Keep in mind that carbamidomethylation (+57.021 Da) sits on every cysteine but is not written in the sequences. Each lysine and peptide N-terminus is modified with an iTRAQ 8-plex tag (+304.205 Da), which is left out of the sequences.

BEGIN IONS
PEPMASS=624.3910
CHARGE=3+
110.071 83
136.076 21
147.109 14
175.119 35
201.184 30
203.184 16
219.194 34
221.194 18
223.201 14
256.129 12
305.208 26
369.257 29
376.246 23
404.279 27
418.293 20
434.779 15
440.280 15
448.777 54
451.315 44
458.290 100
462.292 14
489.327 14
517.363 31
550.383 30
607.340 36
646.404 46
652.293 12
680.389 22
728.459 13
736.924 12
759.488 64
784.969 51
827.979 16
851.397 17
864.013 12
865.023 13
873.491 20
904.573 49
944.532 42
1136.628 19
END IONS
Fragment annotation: 451.32 y1; 550.38 y2; 904.57 y6; 418.29 b1; 646.40 b3; 759.49 b4; 448.78 b5^2+; 256.13 int APS; 110.07 immonium H
Shortlist:
1. LIDLHAPSAVVK: high
Elemental formula: C72[13C]14H147N21[15N]2O22
Share of listed intensity explained: 35%
Protein match: Small ribosomal subunit protein uS10 domain-containing protein (PTTT1_LOCUS33164, A0A8J9X5R5)
Location: 90-101
Species: Phaeodactylum tricornutum
Residues whose order the peaks leave open: I2-D3, P7-V10

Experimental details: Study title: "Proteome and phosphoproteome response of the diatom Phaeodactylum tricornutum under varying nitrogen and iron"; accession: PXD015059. Taxon: Phaeodactylum tricornutum. Sample details: material: cells. Protease for the digest: trypsin. Mass spectrometer: LTQ Orbitrap Velos.